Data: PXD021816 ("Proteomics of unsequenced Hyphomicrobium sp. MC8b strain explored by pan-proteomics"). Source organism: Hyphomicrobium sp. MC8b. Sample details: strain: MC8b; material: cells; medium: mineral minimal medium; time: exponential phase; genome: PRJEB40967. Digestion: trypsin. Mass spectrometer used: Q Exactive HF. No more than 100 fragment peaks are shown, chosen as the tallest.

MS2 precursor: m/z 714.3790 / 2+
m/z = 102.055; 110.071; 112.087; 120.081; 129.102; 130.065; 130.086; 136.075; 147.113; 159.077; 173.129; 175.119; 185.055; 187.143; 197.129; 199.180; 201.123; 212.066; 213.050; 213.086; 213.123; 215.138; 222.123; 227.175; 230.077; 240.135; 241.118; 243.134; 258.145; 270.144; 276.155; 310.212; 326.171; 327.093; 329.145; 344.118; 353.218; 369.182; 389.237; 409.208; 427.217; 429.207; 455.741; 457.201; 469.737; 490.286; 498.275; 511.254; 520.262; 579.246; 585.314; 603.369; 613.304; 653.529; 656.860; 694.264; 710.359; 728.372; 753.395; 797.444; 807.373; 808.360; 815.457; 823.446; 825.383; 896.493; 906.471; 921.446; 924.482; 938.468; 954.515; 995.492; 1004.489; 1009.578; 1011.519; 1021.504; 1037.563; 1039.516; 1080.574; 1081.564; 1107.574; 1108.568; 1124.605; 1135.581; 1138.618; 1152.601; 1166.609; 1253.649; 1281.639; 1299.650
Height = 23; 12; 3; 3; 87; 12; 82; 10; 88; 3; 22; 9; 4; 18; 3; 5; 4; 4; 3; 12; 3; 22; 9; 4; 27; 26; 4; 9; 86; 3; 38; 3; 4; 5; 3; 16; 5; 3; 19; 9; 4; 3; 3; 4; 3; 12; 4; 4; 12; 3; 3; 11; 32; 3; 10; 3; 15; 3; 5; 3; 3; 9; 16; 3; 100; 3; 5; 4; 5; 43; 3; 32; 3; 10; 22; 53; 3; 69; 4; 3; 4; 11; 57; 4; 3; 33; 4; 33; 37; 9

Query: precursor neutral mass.
1426.743 Da, the result of (m/z minus 1.00728) times 2.

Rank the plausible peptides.
DNNLRPDITLEK - 99%

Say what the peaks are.
immonium E: 102.06
immonium R-NH3: 112.09
y1-H2O: 129.10
y1-NH3: 130.09
y1: 147.11
internal IT-CO: 187.14
internal IT-H2O: 197.13
b2-H2O: 212.07
b2-NH3: 213.05
internal PD: 213.09
internal IT: 215.14
b2: 230.08
internal LE: 243.13
y2-H2O: 258.15
y2: 276.16
internal PDI: 326.17
b3-NH3: 327.09
b3: 344.12
y3: 389.24
internal PDIT: 427.22
a4: 429.21
b4: 457.20
b8++: 469.74
y4: 490.29
internal NNLR: 498.28
b9-H2O++: 511.25
b9++: 520.26
y5: 603.37
b5: 613.30
y11++: 656.86
b6: 710.36
y7-H2O: 797.44
b7-H2O: 807.37
b7-NH3: 808.36
y7: 815.46
b7: 825.38
b8-NH3: 921.45
b8: 938.47
y8-NH3: 954.52
a9: 1011.52
b9-H2O: 1021.50
b9: 1039.52
a10: 1124.61
b10-NH3: 1135.58
b10: 1152.60
a11: 1253.65
b11: 1281.64

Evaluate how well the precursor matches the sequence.
The m/z calculates to 714.3781, so the error is +1.3 ppm.

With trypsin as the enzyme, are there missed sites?
No.

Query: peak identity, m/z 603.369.
The signal at m/z 603.369 corresponds to y5, namely the last 5 residues (ITLEK), charge 1+.